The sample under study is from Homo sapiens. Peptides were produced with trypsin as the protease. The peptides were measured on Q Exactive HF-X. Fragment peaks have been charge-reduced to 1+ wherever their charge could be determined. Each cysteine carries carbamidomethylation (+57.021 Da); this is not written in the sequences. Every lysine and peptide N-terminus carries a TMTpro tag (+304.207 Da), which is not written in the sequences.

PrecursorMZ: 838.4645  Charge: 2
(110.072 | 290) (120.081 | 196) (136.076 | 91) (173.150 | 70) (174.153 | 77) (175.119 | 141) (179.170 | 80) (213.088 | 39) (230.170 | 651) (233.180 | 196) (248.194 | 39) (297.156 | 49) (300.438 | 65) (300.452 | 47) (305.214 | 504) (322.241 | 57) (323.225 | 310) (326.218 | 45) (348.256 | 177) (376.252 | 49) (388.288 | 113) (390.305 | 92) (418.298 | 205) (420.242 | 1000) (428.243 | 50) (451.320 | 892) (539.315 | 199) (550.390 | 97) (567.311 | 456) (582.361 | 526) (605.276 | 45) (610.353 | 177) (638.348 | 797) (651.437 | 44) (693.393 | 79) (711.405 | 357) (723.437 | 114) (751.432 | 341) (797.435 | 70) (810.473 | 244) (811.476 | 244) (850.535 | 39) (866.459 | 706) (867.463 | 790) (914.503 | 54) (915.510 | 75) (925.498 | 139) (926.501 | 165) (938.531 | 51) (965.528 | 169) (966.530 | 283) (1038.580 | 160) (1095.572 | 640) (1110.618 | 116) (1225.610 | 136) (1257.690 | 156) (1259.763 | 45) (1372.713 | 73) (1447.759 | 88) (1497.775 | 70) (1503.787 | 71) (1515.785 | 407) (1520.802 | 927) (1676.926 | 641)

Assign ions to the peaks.
451.32 [y(1) +K], 582.36 [y(2) +M], 711.41 [y(3) +E], 810.47 [y(4) +V], 925.50 [y(5) +D], 1038.58 [y(6) +L], 420.24 [b(1) +D], 567.31 [b(2) +F], 638.35 [b(3) +A], 751.43 [b(4) +L], 866.46 [b(5) +D], 965.53 [b(6) +V], 1225.61 [b(8) +EM], 693.39 [y(3)-H2O], 539.32 [a(2)], 610.35 [a(3)], 723.44 [a(4)], 120.08 [Imm-F], 305.21 [whole tag], 811.48 [y(4) 13C]

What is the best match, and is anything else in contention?
DFALDVEMK (high)

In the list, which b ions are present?
b1, b2, b3, b4, b5, b6 and b8.

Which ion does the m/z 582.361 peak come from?
The ion at m/z 582.361 is y(2), corresponding to the last 2 residues (MK), charge 1+.

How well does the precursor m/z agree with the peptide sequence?
The calculated m/z equals 838.4647; accordingly, the error equals -0.2 ppm.

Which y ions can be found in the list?
y1, y2, y3, y4, y5 and y6.